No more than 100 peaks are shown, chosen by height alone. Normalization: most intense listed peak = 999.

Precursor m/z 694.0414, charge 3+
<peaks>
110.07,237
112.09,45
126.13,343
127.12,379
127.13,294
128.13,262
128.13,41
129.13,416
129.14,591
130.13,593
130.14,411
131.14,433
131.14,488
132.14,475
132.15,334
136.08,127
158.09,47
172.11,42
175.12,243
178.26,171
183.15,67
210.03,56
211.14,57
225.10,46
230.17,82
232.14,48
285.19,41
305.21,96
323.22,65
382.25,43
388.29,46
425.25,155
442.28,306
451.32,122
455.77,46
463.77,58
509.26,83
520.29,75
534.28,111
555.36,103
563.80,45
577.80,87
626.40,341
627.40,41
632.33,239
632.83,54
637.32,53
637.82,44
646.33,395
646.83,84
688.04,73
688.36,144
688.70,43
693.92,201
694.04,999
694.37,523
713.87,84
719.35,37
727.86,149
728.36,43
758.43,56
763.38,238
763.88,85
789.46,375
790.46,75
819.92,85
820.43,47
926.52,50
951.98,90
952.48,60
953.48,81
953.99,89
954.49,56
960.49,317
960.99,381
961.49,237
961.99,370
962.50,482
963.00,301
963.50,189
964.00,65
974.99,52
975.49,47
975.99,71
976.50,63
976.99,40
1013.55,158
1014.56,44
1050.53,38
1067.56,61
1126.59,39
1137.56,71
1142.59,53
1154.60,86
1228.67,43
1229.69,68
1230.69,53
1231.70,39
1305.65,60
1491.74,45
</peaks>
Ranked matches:
  (+304.21)-RQWYESHYALPLGR 99%
Modifications: a TMTpro tag on the N-terminus | Calculated mass: 2079.0975 Da | Precursor mass error: +2.3 ppm | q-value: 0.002 | Protein match: Small ribosomal subunit protein eS8 (Rps8, P62242) | Peptide ends: one end was not made by the enzyme | Order not fixed by the main ion series: R1-Q2, P11-L12
Ions assigned:
110.07 → imm(H)
112.09 → imm(R-NH3)
126.13 → reporter
127.12 → reporter
127.13 → reporter
128.13 → reporter
128.13 → reporter
129.13 → reporter
129.14 → reporter
130.13 → reporter
130.14 → reporter
131.14 → reporter
131.14 → reporter
132.14 → reporter
132.15 → reporter
136.08 → imm(Y)
158.09 → y1-NH3
175.12 → y1
183.15 → internal LP-CO
211.14 → internal LP
225.10 → internal SH
232.14 → y2
305.21 → cleaved tag
425.25 → y4-NH3
442.28 → y4
463.77 → y8 2+
534.28 → b5 2+
555.36 → y5
577.80 → b6 2+
626.40 → y6
627.40 → y6 13C
637.32 → b7-H2O 2+
646.33 → b7 2+
646.83 → b7 2+ 13C
688.04 → p-H2O 3+
688.36 → p-NH3 3+
688.70 → p-NH3 3+ 13C
694.04 → p 3+
694.37 → p 3+ 13C
719.35 → b8-NH3 2+
727.86 → b8 2+
728.36 → b8 2+ 13C
758.43 → b3-NH3
763.38 → b9 2+
763.88 → b9 2+ 13C
789.46 → y7
790.46 → y7 13C
819.92 → b10 2+
820.43 → b10 2+ 13C
926.52 → y8
1013.55 → y9
1014.56 → y9 13C
1050.53 → b5-NH3
1067.56 → b5
1126.59 → a6
1137.56 → b6-NH3
1142.59 → y10
1154.60 → b6
1305.65 → y11
1491.74 → y12

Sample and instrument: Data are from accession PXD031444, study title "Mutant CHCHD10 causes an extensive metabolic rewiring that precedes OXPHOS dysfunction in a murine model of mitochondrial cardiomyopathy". This sample is of Mus musculus origin. The study asks how mutant CHCHD10 drives metabolic rewiring and the mitochondrial integrated stress response in the heart before bioenergetic failure. Heart tissue from CHCHD10 knock-in mutant mice and wild-type controls was profiled by proteomics. Conditions of this sample: material: heart. Cleaved with trypsin. Precursors were fragmented using HCD; instrument: Orbitrap Fusion Lumos.